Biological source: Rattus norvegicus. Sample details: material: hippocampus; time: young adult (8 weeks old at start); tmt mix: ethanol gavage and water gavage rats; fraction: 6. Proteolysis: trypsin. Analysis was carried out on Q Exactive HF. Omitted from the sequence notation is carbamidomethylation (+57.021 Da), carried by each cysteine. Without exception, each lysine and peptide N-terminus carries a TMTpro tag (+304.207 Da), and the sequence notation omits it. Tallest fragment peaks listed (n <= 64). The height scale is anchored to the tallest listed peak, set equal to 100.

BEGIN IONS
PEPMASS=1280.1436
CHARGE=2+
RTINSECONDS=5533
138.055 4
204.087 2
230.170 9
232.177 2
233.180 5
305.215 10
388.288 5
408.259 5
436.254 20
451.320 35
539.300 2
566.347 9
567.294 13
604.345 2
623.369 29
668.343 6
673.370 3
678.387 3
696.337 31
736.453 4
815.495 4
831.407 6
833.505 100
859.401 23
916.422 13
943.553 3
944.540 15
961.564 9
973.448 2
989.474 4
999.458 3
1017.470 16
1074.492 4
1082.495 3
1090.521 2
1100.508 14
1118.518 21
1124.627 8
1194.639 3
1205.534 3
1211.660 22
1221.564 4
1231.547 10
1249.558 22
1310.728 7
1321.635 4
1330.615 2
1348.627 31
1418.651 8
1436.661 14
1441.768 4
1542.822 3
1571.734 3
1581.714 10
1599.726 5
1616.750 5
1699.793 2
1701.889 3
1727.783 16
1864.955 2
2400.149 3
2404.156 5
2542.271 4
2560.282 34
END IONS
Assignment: MMEYGTTMVSYQPLGDK
How sure: 99%
Formula: C100[13C]14H181N21[15N]4O34S3
Theoretical neutral mass: 2558.2716 Da
Precursor mass error: +0.4 ppm
Cleavages seen: 16 of 16
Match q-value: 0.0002
Protein: Glutamate decarboxylase 2 (Gad2, Q05683)
Protein positions: 537-553
Taxon: Rattus norvegicus
Measured neutral mass: 2558.273 Da
Fragment ions:
ion	m/z
intact tag	305.215
a_1	408.259
b_1	436.254
y_1	451.320
a_2	539.300
y_2	566.347
b_2	567.294
y_3	623.369
a_3	668.343
b_3	696.337
y_4	736.453
y_5-H2O	815.495
a_4	831.407
y_5	833.505
b_4	859.401
b_5	916.422
y_6-H2O	943.553
y_6-NH3	944.540
y_6	961.564
a_6	989.474
b_6-H2O	999.458
b_6	1017.470
a_7	1090.521
b_7-H2O	1100.508
b_7	1118.518
y_7	1124.627
y_8-NH3	1194.639
y_8	1211.660
a_8	1221.564
b_8-H2O	1231.547
b_8	1249.558
y_9	1310.728
b_9-H2O	1330.615
b_9	1348.627
y_10	1441.768
y_11	1542.822